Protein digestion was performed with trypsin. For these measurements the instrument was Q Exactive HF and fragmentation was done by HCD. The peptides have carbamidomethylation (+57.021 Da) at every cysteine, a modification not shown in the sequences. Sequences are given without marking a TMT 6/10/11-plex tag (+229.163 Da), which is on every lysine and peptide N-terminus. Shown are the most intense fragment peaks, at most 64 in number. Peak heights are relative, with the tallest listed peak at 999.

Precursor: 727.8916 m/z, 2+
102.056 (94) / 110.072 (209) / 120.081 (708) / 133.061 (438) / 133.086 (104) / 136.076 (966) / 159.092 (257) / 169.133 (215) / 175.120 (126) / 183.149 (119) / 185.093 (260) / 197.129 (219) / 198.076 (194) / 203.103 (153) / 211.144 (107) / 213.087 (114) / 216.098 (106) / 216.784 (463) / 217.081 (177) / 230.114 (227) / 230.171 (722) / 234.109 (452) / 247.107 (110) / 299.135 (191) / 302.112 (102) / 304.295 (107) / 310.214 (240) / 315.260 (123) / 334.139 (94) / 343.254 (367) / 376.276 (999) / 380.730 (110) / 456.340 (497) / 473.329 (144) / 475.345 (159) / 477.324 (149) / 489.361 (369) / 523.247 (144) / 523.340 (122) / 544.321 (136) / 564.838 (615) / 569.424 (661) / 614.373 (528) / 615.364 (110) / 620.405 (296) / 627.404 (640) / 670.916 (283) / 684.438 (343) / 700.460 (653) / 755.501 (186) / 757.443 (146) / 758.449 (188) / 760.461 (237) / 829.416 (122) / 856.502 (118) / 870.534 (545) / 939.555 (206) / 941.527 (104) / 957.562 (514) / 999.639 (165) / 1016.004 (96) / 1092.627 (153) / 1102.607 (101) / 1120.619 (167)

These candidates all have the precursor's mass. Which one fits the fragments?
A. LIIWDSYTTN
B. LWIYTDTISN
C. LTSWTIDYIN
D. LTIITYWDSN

A

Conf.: 0.99
Fragment ions:
- 133.061: y1 +N
- 234.109: y2 +T
- 343.254: b1 +L
- 456.340: b2 +I
- 569.424: b3 +I
- 755.501: b4 +W
- 870.534: b5 +D
- 957.562: b6 +S
- 1120.619: b7 +Y
- 216.098: y2-H2O
- 217.081: y2-NH3
- 939.555: b6-H2O
- 1102.607: b7-H2O
- 315.260: a1
- 1092.627: a7
- 136.076: imm(Y)
- 159.092: imm(W)
- 230.171: intact tag